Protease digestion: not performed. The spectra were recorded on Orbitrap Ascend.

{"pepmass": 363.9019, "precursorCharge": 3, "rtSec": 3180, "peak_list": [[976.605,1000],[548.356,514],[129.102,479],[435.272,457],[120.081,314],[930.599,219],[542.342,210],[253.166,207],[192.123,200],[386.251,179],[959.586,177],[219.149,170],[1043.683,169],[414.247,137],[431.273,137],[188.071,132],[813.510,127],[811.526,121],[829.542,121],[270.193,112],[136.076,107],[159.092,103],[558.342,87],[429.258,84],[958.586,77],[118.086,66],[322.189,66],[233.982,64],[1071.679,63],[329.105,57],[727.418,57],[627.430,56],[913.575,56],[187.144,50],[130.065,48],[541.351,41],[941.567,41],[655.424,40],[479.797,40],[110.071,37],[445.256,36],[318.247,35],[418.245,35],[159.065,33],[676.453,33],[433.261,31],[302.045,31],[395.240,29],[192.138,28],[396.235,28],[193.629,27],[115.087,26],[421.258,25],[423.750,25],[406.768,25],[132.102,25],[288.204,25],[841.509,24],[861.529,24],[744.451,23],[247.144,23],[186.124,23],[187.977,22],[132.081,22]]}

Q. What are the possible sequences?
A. IRGSKIRFL [0.99]

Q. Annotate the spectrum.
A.
120.081 → immonium F
132.102 → y1
253.166 → b2-NH3
270.193 → b2
386.251 → a4
396.235 → b4-H2O
414.247 → b4
418.245 → y3-NH3
429.258 → int(RGSK)
435.272 → y3
479.797 → b8²⁺
542.342 → b5
548.356 → y4
627.430 → a6
655.424 → b6
676.453 → y5
811.526 → b7
930.599 → a8
941.567 → b8-NH3
958.586 → b8
959.586 → y8-NH3
976.605 → y8

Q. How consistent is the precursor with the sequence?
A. That is an error of +1.9 ppm, since the calculated m/z is 363.9012.

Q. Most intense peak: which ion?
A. You are looking at y8 at m/z 976.605, which corresponds to the last 8 residues (RGSKIRFL), charge 1+.

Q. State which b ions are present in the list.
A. b2, b4, b5, b6, b7 and b8.